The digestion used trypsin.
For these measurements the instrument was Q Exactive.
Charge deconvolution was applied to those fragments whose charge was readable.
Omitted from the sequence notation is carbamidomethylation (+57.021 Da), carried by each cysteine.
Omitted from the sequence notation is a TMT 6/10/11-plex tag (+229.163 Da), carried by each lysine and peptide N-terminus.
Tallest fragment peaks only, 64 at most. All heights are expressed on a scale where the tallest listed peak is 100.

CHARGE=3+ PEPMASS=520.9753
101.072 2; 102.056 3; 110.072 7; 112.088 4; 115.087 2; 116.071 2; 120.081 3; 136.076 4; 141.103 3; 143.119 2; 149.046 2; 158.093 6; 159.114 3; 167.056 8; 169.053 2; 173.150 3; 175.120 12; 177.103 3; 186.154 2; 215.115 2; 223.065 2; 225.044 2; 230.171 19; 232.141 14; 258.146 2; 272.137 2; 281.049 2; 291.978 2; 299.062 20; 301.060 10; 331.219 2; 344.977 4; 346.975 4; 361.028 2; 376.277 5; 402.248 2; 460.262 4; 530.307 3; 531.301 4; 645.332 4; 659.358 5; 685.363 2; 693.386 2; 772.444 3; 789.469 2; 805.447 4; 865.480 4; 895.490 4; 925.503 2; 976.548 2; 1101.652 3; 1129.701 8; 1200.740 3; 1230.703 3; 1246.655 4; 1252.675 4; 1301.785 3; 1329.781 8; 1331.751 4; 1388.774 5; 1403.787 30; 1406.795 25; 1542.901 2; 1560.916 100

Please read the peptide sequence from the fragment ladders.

Precursor m/z 520.9753 at 3+ works out to 1559.904 Da neutral mass.

From the C-terminus, the y series, with water plus one proton (19.018) as its origin:
y1 175.120: +156.102 = R
y2 232.141: +57.021 = G
y? 1101.652: +869.511 = an open gap
y? 1230.703: +129.051 = E
Remainder from the last y ion to MH+: 330.21 = T with the terminal +229.16

b ions: N-terminus first, starting mass one proton (1.007):
b1 331.219: +330.212 = T with the terminal +229.16
b2 460.262: +129.043 = E
b3 531.301: +71.039 = A
b4 659.358: +128.057 = Q
b5 772.444: +113.086 = L/I
b6 1129.701: +357.257 = K(+229.16)
b7 1200.740: +71.039 = A
b8 1329.781: +129.041 = E
Taking water and the last b ion from MH+ leaves 213.12 = a gap that could be G + R, or N + V

The peptide in the match is TEAQLKAEGR, at 1559.904 Da by calculation. The masses do not tell L from I, so that choice is not read from the ladders.

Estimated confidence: 99%
Identified fragments: [(175.120, "y1"), (232.141, "y2"), (1101.652, "y8"), (1230.703, "y9"), (331.219, "b1"), (460.262, "b2"), (531.301, "b3"), (659.358, "b4"), (772.444, "b5"), (1129.701, "b6"), (1200.740, "b7"), (1329.781, "b8"), (158.093, "y1-NH3"), (215.115, "y2-NH3"), (1301.785, "a8"), (1560.916, "prec"), (101.072, "imm(Q)"), (102.056, "imm(E)"), (112.088, "imm(R-NH3)"), (230.171, "whole tag")]